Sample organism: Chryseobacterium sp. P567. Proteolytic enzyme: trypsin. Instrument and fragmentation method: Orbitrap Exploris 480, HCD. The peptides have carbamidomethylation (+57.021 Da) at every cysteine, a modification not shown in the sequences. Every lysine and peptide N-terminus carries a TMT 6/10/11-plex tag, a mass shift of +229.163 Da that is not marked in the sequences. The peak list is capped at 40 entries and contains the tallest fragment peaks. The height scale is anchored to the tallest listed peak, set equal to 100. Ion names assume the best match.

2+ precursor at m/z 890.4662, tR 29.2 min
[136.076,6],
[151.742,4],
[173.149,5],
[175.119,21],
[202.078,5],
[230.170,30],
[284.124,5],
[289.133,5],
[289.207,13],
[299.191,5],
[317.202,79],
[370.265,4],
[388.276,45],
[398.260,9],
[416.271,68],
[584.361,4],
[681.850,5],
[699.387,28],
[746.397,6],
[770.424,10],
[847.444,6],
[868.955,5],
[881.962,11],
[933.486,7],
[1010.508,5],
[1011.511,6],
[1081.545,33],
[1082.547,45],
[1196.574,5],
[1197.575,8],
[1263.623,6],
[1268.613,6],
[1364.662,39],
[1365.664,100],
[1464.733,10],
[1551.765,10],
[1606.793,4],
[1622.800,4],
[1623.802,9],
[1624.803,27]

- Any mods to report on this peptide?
  No, there is none to report.

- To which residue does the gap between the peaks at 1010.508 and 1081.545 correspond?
  The gap is 71.037, which matches alanine (A), residue mass 71.037.

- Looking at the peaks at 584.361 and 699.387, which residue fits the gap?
  That is a gap of 115.026, so it matches aspartate (D) (residue mass 115.027).

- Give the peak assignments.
  175.119 y1, 746.397 y7, 847.444 y8, 1010.508 y9, 1081.545 y10, 1196.574 y11, 1364.662 y13, 317.202 b1, 416.271 b2, 584.361 b4, 699.387 b5, 770.424 b6, 933.486 b7, 289.133 y2-17, 398.260 b2-18, 289.207 a1, 388.276 a2, 284.124 internal PAD, 136.076 Imm-Y, 230.170 tag ion

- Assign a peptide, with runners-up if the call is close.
  * SVPADAYTGGNVIMR - very strong

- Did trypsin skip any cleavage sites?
  No, none.

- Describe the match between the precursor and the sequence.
  The computed m/z is 890.4667; the error is therefore -0.5 ppm.

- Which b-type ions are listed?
  b1, b2, b4, b5, b6 and b7.